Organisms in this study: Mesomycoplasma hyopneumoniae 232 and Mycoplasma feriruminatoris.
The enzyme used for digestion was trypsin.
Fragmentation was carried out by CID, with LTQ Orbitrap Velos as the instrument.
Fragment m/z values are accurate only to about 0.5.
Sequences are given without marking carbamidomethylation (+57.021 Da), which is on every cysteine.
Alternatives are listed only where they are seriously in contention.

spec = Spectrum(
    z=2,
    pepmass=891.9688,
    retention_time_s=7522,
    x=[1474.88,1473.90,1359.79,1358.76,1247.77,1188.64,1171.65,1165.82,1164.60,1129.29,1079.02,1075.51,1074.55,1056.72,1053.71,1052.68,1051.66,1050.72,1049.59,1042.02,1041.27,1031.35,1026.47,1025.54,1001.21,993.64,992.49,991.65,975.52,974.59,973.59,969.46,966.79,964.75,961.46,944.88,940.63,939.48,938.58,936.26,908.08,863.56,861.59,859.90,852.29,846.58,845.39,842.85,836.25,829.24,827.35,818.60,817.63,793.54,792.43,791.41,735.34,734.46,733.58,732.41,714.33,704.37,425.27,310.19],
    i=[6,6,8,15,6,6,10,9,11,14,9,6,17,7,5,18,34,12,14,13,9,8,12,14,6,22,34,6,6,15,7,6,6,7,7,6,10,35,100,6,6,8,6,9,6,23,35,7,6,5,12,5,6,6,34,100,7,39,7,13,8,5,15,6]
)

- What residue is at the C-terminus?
  Lysine, K.

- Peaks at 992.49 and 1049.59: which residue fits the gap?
  The spacing comes out at 57.10. That corresponds to glycine (G), residue mass 57.02.

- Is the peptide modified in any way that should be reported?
  None to report.

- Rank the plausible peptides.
  GGLFDELIFGPLVDYK - 99%

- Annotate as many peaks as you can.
  y2 310.19, y3 425.27, y6 734.46, y7 791.41, y8 938.58, y9 1051.66, y10 1164.60, y15^2 863.56, b7 732.41, b8 845.39, b9 992.49, b10 1049.59, b13 1358.76, b14 1473.90, b7-18 714.33, b9-18 974.59, a7 704.37, b7 isotope 733.58, y6 isotope 735.34, y7 isotope 792.43, b8 isotope 846.58, y8 isotope 939.48, b9-18 isotope 975.52, b9 isotope 993.64, y9 isotope 1052.68, b13 isotope 1359.79, b14 isotope 1474.88